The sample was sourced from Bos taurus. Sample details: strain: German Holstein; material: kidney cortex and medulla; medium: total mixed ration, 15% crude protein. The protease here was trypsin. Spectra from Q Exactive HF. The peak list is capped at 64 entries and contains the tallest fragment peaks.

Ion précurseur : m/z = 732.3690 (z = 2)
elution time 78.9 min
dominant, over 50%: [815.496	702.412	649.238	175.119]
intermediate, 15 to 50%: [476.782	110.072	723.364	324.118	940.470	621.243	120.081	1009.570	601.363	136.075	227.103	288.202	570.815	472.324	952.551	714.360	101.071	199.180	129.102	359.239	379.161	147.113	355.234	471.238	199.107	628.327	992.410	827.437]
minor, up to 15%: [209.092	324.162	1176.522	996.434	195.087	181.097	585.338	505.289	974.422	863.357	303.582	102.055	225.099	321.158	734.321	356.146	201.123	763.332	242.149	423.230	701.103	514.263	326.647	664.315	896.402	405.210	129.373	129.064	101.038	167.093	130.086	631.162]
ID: (pyro)-QPDMGHLTELALR
Est. probability: 99%
Modifications: cyclisation to pyroglutamate on the N-terminus
Mass error: -0.3 ppm
Explained intensity: 62%
Protein's organism: Bos taurus
Precursor neutral mass: 1462.723 Da
Marked peaks:
imm. Q	101.071
imm. E	102.055
imm. H	110.072
int. GH-CO	167.093
y1+	175.119
a2+	181.097
int. GH	195.087
b2+	209.092
y2+	288.202
b3+	324.118
y3+	359.239
y4+	472.324
y8++	476.782
y9++	505.289
y10++	570.815
y5+	601.363
a6+	621.243
y11++	628.327
b6+	649.238
y6+	702.412
p-H2O++	723.364
y7+	815.496
y8+	952.551
b9+	992.410
y9+	1009.570
b11+	1176.522